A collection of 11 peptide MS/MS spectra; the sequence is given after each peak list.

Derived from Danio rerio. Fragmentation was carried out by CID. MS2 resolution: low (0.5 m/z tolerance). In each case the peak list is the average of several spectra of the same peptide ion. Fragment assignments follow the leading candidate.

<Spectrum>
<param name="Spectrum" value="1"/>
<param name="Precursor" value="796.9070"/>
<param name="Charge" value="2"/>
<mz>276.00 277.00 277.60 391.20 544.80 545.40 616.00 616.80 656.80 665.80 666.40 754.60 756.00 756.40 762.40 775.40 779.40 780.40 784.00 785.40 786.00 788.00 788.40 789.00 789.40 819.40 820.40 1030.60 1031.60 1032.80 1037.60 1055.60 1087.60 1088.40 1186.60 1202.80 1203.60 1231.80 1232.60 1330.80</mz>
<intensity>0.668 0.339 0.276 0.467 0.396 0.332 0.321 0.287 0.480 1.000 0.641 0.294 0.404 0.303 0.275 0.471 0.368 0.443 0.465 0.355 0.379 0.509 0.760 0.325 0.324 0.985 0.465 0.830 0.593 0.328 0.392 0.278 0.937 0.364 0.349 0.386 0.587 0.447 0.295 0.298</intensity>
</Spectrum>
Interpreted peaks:
m/z 276.00: y2
m/z 391.20: y3
m/z 545.40: b6-H2O
m/z 665.80: y13 2+
m/z 756.40: b8-H2O
m/z 788.00: precursor-H2O 2+
m/z 819.40: y7
m/z 820.40: y7 M+1
m/z 1030.60: y9
m/z 1031.60: y9 M+1
m/z 1087.60: y10
m/z 1088.40: y10 M+1
m/z 1202.80: b12
m/z 1231.80: y12
m/z 1330.80: y13
Hits: {"YVVGSGPNPFAIDTR": "99%"}
Matched intensity: 47%
Backbone bonds with an ion: 7 of 14

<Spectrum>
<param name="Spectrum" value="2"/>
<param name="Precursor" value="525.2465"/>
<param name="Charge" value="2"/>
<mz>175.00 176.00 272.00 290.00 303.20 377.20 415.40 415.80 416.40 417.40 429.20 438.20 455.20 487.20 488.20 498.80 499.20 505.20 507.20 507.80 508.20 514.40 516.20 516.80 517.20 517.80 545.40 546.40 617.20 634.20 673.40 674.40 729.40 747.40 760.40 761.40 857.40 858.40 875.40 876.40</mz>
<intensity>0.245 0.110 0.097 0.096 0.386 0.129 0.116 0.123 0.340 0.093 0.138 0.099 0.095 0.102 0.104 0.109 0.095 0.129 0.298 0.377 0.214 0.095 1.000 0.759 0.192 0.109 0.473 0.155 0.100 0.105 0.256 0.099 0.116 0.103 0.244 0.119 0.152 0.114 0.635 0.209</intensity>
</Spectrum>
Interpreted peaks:
m/z 175.00: b2 or y1
m/z 290.00: b3
m/z 303.20: y2
m/z 377.20: b4
m/z 416.40: y3
m/z 417.40: y3 M+1
m/z 438.20: y7 2+
m/z 487.20: b5-H2O
m/z 488.20: b5-NH3
m/z 505.20: b5
m/z 516.20: precursor-H2O 2+
m/z 545.40: y4
m/z 546.40: y4 M+1
m/z 617.20: b6-NH3
m/z 634.20: b6
m/z 673.40: y5
m/z 674.40: y5 M+1
m/z 729.40: b7-H2O
m/z 747.40: b7
m/z 760.40: y6
m/z 761.40: y6 M+1
m/z 857.40: b8-H2O or y7-H2O
m/z 875.40: y7
m/z 876.40: y7 M+1
Hits: {"SSDSQELQR": "99%"}
Matched intensity: 64%
Backbone bonds with an ion: 6 of 8

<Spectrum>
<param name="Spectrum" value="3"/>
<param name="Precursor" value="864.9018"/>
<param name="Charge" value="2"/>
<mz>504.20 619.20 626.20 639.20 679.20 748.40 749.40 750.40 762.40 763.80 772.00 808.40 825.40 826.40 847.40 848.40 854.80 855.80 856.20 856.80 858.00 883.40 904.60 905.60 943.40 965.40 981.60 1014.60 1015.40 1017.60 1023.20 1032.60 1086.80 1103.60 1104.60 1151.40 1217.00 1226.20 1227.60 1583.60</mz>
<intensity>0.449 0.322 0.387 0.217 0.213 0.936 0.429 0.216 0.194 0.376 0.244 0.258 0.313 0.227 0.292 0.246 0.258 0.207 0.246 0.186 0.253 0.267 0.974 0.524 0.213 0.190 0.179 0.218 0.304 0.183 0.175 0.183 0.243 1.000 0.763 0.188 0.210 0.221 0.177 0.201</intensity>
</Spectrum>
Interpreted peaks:
m/z 504.20: y4
m/z 619.20: y5
m/z 626.20: b5
m/z 679.20: b6-H2O
m/z 748.40: y6
m/z 749.40: y6 M+1
m/z 763.80: y13 2+
m/z 808.40: b7-NH3
m/z 825.40: b7
m/z 847.40: y7
m/z 856.20: precursor-H2O 2+
m/z 904.60: y8
m/z 905.60: y8 M+1
m/z 981.60: b9
m/z 1032.60: y9
m/z 1103.60: y10
m/z 1104.60: y10 M+1
Hits: {"SDYFIAQGVEDDELK": "99%"}
Matched intensity: 61%
Backbone bonds with an ion: 8 of 14

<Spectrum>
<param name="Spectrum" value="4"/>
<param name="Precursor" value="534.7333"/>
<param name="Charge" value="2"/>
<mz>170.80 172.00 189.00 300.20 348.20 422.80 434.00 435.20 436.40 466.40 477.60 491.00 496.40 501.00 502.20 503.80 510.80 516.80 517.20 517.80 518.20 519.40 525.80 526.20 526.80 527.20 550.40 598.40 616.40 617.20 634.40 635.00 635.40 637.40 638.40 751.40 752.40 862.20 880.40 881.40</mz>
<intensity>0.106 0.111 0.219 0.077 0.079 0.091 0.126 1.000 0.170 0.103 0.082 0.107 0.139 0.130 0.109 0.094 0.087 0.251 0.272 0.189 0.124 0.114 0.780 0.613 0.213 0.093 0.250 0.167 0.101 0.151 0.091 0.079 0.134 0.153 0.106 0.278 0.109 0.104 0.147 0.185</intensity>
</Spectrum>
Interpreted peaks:
m/z 189.00: b2
m/z 300.20: b3-H2O
m/z 435.20: y3
m/z 436.40: y3 M+1
m/z 525.80: precursor-H2O 2+
m/z 550.40: y4
m/z 616.40: b6-H2O
m/z 617.20: b6-NH3
m/z 634.40: b6
m/z 637.40: y5
m/z 751.40: y6
m/z 752.40: y6 M+1
m/z 880.40: y7
Hits: {"STENSDPYR": "99%"}
Matched intensity: 47%
Backbone bonds with an ion: 5 of 8

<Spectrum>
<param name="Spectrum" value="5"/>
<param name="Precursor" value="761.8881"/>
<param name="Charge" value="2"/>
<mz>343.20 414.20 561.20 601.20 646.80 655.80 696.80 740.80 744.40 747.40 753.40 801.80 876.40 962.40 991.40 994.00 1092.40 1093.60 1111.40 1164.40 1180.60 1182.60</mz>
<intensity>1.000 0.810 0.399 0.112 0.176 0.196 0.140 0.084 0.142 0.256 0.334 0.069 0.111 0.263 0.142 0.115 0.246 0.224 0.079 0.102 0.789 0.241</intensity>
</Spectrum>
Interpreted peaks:
m/z 343.20: y3
m/z 414.20: y4
m/z 561.20: y5
m/z 646.80: y11-H2O 2+
m/z 655.80: y11 2+
m/z 747.40: y6
m/z 876.40: y7
m/z 962.40: b8
m/z 991.40: y8
m/z 1092.40: y9
m/z 1180.60: b10
Hits: {"VIFATDEWFAPAR": "99%"}
Matched intensity: 73%
Backbone bonds with an ion: 8 of 12

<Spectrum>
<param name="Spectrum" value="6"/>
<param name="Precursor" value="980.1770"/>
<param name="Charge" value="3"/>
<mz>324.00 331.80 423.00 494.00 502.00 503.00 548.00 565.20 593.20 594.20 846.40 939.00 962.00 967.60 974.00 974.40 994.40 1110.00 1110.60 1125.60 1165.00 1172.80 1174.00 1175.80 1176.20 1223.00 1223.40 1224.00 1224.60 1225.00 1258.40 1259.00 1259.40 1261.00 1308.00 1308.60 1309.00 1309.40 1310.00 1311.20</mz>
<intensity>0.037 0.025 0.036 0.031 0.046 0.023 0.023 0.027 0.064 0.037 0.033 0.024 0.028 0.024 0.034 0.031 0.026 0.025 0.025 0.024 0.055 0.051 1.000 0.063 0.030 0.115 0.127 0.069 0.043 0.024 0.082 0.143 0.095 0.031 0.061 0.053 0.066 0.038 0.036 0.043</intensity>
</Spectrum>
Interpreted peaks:
m/z 324.00: b2
m/z 423.00: b3
m/z 494.00: b4
m/z 565.20: a5
m/z 593.20: b5
m/z 994.40: y18 2+
m/z 1110.60: b19 2+
m/z 1174.00: y21 2+
m/z 1223.40: y22 2+
m/z 1259.00: y23 2+
m/z 1261.00: b22 2+
m/z 1308.60: y12
Hits: {"YC[Carbamidomethyl]VAVPTC[Carbamidomethyl]PAELLRPIHEIATEAISK": "90%"}
Matched intensity: 56%
Backbone bonds with an ion: 8 of 25

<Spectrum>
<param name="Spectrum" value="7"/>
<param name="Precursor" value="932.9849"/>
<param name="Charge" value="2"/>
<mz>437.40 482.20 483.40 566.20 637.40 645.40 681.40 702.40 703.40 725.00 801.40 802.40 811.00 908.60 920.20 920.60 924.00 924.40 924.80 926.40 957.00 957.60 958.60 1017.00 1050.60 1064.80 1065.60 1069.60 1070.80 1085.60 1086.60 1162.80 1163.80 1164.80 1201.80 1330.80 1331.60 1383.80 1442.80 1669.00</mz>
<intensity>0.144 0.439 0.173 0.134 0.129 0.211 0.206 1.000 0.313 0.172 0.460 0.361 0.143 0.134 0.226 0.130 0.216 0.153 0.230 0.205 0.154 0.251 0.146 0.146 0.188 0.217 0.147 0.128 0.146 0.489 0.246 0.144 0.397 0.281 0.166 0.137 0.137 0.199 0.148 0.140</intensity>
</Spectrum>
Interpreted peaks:
m/z 482.20: y3
m/z 483.40: y3 M+1
m/z 645.40: y4
m/z 702.40: y5
m/z 703.40: y5 M+1
m/z 801.40: y6
m/z 908.60: b8
m/z 924.00: precursor-H2O 2+
m/z 957.60: y8
m/z 958.60: y8 M+1
m/z 1064.80: b10
m/z 1085.60: y9
m/z 1086.60: y9 M+1
m/z 1163.80: b11
m/z 1164.80: b11 M+1
m/z 1383.80: b13
m/z 1442.80: y12
m/z 1669.00: y14
Hits: {"VPLLLEDQGVVGYFC[Carbamidomethyl]R": "99%"}
Matched intensity: 59%
Backbone bonds with an ion: 8 of 15

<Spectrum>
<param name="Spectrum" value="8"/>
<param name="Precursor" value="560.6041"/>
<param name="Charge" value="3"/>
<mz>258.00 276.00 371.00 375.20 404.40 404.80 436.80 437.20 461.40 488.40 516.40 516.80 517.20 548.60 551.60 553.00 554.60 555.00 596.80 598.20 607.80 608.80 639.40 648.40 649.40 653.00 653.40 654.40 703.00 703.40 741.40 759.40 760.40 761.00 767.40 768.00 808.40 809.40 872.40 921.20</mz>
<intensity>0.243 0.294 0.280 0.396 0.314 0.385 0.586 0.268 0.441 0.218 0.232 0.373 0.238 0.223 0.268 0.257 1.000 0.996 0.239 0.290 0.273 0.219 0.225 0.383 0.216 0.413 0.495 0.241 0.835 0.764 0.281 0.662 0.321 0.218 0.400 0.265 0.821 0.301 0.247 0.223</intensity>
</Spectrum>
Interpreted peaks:
m/z 375.20: y3
m/z 404.80: y6 2+
m/z 436.80: b9 2+
m/z 461.40: y7 2+
m/z 488.40: y4
m/z 516.80: b10 2+
m/z 554.60: precursor-H2O 3+
m/z 596.80: b11 2+
m/z 648.40: y5
m/z 649.40: y5 M+1
m/z 653.40: b12 2+
m/z 703.00: b13 2+
m/z 741.40: b8-H2O
m/z 759.40: b8
m/z 760.40: b8 M+1
m/z 767.40: b14 2+
m/z 808.40: y6
m/z 809.40: y6 M+1
m/z 872.40: b9
Hits: {"VGEATETALC[Carbamidomethyl]C[Carbamidomethyl]LVEK": "90%"}
Matched intensity: 56%
Backbone bonds with an ion: 7 of 14

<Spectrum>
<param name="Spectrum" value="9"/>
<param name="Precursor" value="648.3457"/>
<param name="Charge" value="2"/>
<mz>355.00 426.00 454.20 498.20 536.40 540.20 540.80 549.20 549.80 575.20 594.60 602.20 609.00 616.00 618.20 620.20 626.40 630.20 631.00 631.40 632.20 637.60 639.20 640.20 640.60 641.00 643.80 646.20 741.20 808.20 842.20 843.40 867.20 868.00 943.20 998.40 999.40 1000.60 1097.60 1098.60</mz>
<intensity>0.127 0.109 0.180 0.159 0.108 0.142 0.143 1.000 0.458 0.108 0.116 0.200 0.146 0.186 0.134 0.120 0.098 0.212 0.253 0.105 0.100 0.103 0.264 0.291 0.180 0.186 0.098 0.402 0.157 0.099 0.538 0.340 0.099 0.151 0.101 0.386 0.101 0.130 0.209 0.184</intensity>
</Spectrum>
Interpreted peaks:
m/z 454.20: b5
m/z 498.20: y4
m/z 549.20: y10 2+
m/z 639.20: precursor-H2O 2+
m/z 741.20: y6
m/z 842.20: y7
m/z 998.40: y9
m/z 999.40: y9 M+1
m/z 1097.60: y10
m/z 1098.60: y10 M+1
Hits: {"VVVGVTDQYSTK": "99%"}
Matched intensity: 39%
Backbone bonds with an ion: 5 of 11

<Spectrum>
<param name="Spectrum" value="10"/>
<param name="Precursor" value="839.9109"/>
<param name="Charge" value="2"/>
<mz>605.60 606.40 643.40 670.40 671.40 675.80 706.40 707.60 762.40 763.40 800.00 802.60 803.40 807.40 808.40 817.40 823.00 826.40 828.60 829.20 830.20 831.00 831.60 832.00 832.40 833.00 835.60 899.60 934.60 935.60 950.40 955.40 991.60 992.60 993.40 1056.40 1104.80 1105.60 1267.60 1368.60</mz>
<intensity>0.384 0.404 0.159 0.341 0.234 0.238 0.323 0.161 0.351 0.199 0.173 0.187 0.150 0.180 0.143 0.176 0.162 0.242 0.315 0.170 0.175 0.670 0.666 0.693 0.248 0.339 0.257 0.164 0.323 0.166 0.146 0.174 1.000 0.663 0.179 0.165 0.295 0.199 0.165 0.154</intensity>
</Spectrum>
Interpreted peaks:
m/z 605.60: y5
m/z 670.40: b5-H2O
m/z 706.40: y6
m/z 707.60: y6 M+1
m/z 826.40: b7-H2O
m/z 831.00: precursor-H2O 2+
m/z 835.60: y7
m/z 934.60: y8
m/z 935.60: y8 M+1
m/z 955.40: b8-H2O
m/z 991.60: y9
m/z 992.60: y9 M+1
m/z 1104.80: y10
m/z 1267.60: y11
m/z 1368.60: y12
Hits: {"YM[Oxidation]TYIGVETPYGIR": "99%"}
Matched intensity: 46%
Backbone bonds with an ion: 8 of 13

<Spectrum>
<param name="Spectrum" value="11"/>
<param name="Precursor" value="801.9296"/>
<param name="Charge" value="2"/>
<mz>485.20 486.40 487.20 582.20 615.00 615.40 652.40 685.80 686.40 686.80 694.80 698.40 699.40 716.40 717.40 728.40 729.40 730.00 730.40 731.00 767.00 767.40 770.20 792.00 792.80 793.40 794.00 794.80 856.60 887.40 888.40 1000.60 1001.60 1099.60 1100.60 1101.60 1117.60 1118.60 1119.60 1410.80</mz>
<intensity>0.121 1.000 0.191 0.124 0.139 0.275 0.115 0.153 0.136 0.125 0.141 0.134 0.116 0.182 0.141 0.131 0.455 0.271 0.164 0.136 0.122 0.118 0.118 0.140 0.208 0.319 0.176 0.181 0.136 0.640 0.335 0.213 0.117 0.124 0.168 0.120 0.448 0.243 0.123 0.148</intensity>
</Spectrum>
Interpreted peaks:
m/z 486.40: y4
m/z 487.20: y4 M+1
m/z 615.40: y5
m/z 694.80: y12 2+
m/z 698.40: b6-H2O
m/z 716.40: b6
m/z 729.40: y6
m/z 793.40: precursor-H2O 2+
m/z 887.40: y8
m/z 888.40: y8 M+1
m/z 1000.60: y9
m/z 1001.60: y9 M+1
m/z 1099.60: b10-H2O
m/z 1100.60: b10-NH3
m/z 1101.60: b10-NH3 M+1
m/z 1117.60: b10
m/z 1118.60: b10 M+1
m/z 1410.80: b13-H2O
Hits: {"TLQM[Oxidation]LLSANEPTLR": "90%"}
Matched intensity: 62%
Backbone bonds with an ion: 6 of 13